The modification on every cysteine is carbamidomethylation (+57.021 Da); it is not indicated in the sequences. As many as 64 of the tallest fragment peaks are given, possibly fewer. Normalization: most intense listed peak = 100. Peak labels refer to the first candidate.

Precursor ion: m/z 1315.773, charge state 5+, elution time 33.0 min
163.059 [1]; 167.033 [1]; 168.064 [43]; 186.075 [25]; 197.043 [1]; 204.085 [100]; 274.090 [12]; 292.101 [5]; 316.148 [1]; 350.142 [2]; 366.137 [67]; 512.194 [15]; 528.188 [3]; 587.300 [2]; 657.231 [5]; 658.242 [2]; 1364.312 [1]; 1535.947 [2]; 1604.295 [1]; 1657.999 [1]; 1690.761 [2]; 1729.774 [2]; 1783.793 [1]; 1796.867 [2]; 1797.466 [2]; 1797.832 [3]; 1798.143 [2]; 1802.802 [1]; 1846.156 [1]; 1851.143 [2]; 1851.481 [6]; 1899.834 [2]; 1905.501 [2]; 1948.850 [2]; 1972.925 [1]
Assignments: none
Top hit: none found
Measured neutral mass: 6573.829 Da

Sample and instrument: Digest: trypsin. The spectra were recorded with HCD fragmentation.